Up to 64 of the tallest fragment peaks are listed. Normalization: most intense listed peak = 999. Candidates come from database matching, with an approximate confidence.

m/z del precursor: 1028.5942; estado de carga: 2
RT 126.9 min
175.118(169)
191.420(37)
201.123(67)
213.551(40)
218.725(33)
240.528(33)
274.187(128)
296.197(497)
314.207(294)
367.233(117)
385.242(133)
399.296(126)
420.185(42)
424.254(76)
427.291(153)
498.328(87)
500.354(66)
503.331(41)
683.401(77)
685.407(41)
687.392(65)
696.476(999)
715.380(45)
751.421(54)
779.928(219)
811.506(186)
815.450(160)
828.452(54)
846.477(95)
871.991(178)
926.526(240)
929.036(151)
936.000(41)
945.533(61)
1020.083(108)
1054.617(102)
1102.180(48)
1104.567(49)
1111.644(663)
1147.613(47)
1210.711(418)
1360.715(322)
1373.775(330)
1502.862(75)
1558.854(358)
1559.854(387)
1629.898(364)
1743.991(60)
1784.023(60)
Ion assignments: y1 175.118 | y2 274.187 | y4 500.354 | y6 696.476 | y7 811.506 | y8 926.526 | y9 1054.617 | y10 1111.644 | y11 1210.711 | y12 1373.775 | y12^2 687.392 | y13^2 751.421 | y14 1558.854 | y14^2 779.928 | y15 1629.898 | y15^2 815.450 | y16^2 871.991 | b2 201.123 | b3 314.207 | b4 427.291 | b5 498.328 | b7 683.401 | b8 846.477 | b9 945.533 | b13 1360.715 | b3-18 296.197 | b8-18 828.452 | a4 399.296 | prec-17^2 1020.083 | SLIA internal 385.242 | AGQY internal 420.185 | y14 isotope 1559.854
Candidates:
  LSLIAGQYVGKDDPVLIVR - 99%
Chemical formula: C94H158N24O27 | Share of listed intensity explained: 88% | Backbone bonds with an ion: 15 of 18 | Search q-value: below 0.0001 | Species: Aquifex aeolicus | Measured neutral mass: 2055.174 Da

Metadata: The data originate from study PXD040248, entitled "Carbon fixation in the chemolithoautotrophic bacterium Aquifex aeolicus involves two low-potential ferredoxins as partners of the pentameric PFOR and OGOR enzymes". The sample originates from Aquifex aeolicus. Peptides were generated by digestion with trypsin. The measurements used Q Exactive as the mass spectrometer and HCD for fragmentation.